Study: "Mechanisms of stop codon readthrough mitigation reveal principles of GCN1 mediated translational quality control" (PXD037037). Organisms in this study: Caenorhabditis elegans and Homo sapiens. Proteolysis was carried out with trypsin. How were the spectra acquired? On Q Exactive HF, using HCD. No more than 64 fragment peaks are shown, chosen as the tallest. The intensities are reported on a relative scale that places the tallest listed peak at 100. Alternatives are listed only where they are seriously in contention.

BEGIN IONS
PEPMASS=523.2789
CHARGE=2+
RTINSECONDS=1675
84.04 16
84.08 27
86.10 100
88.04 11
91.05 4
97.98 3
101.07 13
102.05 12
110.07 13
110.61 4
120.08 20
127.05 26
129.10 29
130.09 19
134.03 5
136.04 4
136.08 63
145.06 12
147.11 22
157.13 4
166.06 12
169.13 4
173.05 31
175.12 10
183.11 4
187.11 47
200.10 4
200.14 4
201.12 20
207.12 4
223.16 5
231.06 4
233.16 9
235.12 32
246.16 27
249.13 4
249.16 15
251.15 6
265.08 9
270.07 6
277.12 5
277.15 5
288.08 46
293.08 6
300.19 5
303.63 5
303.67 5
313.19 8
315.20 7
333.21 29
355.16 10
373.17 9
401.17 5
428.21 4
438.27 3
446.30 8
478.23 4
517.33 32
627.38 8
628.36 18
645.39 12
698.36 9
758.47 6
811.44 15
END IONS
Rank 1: GDDLQAIK[Carboxymethyl]K
Reliability: likely, 75%
Could also be: another sequence or form (unlikely, 25%)
Precursor neutral mass: 1044.543 Da
Annotated peaks: y1 at 147.11, y2 at 333.21, y3 at 446.30, y4 at 517.33, y5 at 645.39, y6 at 758.47, b2 at 173.05, b3 at 288.08, b4 at 401.17, y1-H2O at 129.10, y1-NH3 at 130.09, y2-H2O at 315.20, y5-NH3 at 628.36, b3-H2O at 270.07, a2 at 145.06, a4 at 373.17, internal LQA at 313.19, internal DLQA at 428.21, immonium Q-NH3 at 84.04, immonium K-NH3 at 84.08, immonium L/I at 86.10, immonium D at 88.04, immonium Q at 101.07